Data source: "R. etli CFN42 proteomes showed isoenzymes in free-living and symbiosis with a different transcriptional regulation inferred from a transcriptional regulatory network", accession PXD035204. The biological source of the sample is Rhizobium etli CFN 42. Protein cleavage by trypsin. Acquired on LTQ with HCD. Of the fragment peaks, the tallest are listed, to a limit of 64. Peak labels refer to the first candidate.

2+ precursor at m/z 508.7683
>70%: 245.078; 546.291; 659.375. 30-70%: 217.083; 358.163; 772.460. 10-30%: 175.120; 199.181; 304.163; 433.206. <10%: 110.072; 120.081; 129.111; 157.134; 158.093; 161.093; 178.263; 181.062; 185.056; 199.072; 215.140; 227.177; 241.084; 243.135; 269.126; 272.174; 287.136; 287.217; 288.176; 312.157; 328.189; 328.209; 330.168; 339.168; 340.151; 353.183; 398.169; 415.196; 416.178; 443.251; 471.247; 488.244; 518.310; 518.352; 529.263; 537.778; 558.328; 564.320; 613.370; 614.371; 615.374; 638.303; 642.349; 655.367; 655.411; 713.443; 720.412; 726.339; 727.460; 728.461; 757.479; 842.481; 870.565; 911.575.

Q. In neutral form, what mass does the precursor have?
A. Computed: 1015.522 Da. Method: (m/z − 1.00728) × 2.

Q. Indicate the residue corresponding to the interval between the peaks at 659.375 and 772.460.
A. A residue mass of 113.084, that of leucine or isoleucine (L/I), matches the observed gap of 113.085.

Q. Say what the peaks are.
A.
mz,ion
175.120,y1
304.163,y2
433.206,y3
546.291,y4
659.375,y5
772.460,y6
245.078,b2
358.163,b3
471.247,b4
158.093,y1-NH3
287.136,y2-NH3
415.196,y3-H2O
416.178,y3-NH3
529.263,y4-NH3
642.349,y5-NH3
340.151,b3-H2O
217.083,a2
330.168,a3
443.251,a4
199.181,int(LI-CO)
215.140,int(EL-CO)
227.177,int(LI)
243.135,int(EL)

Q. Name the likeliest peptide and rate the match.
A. DELILEER (very strong, 99%)